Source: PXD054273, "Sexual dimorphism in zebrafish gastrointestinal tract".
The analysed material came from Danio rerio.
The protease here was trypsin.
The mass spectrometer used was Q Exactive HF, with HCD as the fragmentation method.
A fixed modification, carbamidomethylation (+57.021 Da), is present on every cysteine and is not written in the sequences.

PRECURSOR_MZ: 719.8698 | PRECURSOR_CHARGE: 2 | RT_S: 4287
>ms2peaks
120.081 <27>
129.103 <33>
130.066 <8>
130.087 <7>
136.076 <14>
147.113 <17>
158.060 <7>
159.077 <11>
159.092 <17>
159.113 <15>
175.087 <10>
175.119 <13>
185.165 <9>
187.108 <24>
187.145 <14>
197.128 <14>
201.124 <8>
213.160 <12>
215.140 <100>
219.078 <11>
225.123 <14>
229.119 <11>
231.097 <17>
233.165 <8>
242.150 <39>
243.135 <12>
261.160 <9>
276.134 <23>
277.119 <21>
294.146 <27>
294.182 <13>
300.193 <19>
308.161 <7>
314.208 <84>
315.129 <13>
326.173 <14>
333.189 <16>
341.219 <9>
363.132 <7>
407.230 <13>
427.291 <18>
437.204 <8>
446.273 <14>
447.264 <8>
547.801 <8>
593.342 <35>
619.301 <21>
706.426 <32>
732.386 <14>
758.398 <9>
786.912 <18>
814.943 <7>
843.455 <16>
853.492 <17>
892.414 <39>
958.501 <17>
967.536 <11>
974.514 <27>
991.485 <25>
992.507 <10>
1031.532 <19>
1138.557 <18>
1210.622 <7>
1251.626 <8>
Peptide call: LDENNFLFITGR (0.99)
PTMs: none | Molecular formula: C65H99N17O20 | Theoretical neutral mass: 1437.7252 Da | Error: -0.1 ppm | Matched intensity: 17% | Cleavages seen: 8 of 11 | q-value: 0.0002 | Source protein: Long-chain-fatty-acid--CoA ligase ACSBG2 (acsbg2, A0A8M1NJ75) | Position in protein: 571-582 | Species: Danio rerio | Observed mass: 1437.725 Da | Order not shown by the fragments: L1-D2, E3-N4, T10-G11
What each peak is:
175.12  y1
333.19  y3
446.27  y4
593.34  y5
706.43  y6
853.49  y7
967.54  y8
1210.62  y10
229.12  b2
201.12  a2
120.08  Imm-F